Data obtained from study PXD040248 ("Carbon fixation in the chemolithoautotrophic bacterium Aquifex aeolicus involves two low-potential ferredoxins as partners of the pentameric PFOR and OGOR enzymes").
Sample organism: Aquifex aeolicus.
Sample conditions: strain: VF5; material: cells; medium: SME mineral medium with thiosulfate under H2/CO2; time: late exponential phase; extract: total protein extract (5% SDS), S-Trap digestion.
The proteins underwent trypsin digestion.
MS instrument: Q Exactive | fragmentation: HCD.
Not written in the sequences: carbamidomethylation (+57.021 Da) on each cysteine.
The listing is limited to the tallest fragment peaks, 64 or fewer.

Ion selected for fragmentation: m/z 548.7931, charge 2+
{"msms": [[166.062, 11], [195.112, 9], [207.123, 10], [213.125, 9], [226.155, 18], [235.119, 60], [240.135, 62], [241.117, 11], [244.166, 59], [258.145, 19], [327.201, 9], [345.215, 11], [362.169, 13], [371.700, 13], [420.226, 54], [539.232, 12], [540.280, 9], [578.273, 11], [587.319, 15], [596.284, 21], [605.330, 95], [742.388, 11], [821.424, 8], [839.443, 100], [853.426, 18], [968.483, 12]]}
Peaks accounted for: 244.166 = y2 +PK; 345.215 = y3 +T; 605.330 = y5 +PY; 742.388 = y6 +H; 371.700 = y6++; 839.443 = y7 +P; 420.226 = y7++; 968.483 = y8 +E; 258.145 = b2 +KE; 853.426 = b7; 226.155 = y2-H2O; 587.319 = y5-H2O; 821.424 = y7-H2O; 240.135 = b2-H2O; 241.117 = b2-NH3; 327.201 = a3; 540.280 = parent-NH3++; 207.123 = int PH-CO; 235.119 = int PH; 596.284 = int PHPYT
First choice: KEPHPYTPK, near certain
PTMs: none
Theoretical neutral mass: 1095.5713 Da
Precursor mass error: +0.3 ppm
Source protein: Polyribonucleotide nucleotidyltransferase (pnp, O66593)
Protein's organism: Aquifex aeolicus
Measured neutral mass: 1095.572 Da